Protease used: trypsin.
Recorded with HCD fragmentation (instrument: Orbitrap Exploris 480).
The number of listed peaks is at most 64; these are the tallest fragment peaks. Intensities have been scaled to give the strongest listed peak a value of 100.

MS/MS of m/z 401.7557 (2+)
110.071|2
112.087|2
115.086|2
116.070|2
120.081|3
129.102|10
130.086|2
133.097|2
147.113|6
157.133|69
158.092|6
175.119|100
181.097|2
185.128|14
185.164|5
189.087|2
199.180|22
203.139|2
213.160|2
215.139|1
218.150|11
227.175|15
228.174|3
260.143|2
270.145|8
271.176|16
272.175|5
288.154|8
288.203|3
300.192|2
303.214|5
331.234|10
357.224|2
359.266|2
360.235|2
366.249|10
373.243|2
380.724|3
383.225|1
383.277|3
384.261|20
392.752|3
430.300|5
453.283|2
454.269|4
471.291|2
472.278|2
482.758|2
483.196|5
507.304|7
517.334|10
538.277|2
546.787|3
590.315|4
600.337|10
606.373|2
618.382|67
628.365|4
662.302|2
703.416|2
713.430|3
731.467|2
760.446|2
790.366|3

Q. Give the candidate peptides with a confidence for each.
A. AITSVLAK
Confidence in the match: confident

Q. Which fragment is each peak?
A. 129.102 [y1-H2O]; 130.086 [y1-NH3]; 147.113 [y1]; 157.133 [a2]; 185.128 [b2]; 218.150 [y2]; 270.145 [int. TSV-H2O]; 288.154 [int. TSV]; 300.192 [int. SVL]; 331.234 [y3]; 392.752 [precursor-H2O++]; 430.300 [y4]; 454.269 [b5-H2O]; 472.278 [b5]; 517.334 [y5]; 618.382 [y6]; 731.467 [y7]

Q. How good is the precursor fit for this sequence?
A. The theoretical value, m/z 401.7553, yields a relative error of +1.0 ppm.

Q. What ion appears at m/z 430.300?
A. The m/z 430.300 peak is y4, meaning the last 4 residues (VLAK), charge 1+.

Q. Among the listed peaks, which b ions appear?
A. b2 and b5.

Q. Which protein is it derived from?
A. Elongation factor Tu (tuf, B2UQY9), residues 31 to 38.